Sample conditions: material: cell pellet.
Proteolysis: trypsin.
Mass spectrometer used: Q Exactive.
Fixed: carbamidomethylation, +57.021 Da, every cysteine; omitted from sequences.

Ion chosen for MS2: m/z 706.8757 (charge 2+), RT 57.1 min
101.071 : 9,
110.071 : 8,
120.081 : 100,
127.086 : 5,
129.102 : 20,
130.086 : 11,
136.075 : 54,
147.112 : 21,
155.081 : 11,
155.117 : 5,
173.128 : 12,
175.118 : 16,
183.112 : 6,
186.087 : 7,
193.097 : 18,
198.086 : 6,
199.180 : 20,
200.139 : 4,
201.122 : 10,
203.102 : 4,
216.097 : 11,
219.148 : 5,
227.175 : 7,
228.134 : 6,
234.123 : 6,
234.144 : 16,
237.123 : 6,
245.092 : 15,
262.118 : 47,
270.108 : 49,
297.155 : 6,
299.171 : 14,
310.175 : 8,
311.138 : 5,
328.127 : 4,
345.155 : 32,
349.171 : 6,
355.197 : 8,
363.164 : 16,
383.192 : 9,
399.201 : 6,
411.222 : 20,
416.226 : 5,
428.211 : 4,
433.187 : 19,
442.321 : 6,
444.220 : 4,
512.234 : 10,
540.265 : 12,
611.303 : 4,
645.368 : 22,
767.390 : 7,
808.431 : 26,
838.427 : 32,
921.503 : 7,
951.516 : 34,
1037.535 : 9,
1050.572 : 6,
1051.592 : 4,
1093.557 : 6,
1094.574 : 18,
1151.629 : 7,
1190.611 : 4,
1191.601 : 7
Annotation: imm. F = 120.08; y_1-H2O = 129.10; y_1-NH3 = 130.09; imm. Y = 136.08; y_1 = 147.11; internal TV-CO = 173.13; internal TV-H2O = 183.11; internal AN = 186.09; internal NT-H2O = 198.09; internal NI-CO = 200.14; internal TV = 201.12; internal NT = 216.10; internal NI = 228.13; a_2 = 234.12; b_2-NH3 = 245.09; b_2 = 262.12; internal IAN = 299.17; y_2 = 310.18; b_3-H2O = 345.16; b_3 = 363.16; y_3 = 411.22; internal ANIE = 428.21; b_4-H2O = 444.22; y_4 = 540.27; y_6 = 767.39; y_7 = 838.43; y_8 = 951.52; y_9 = 1050.57; y_10 = 1151.63
Sequence: FNTVIANIETYK
Certainty: 0.99
Calculated monoisotopic mass: 1411.7347 Da; Precursor error: +1.5 ppm; Explained intensity: 59%; Precursor neutral mass: 1411.737 Da
Apparently also in the isolation window: GYPGDLYSQLAAR, 2+, precursor 705.85. Ions: y_1 = 175.12; y_6 = 645.37; y_7 = 808.43; y_10 = 1093.56; y_11 = 1190.61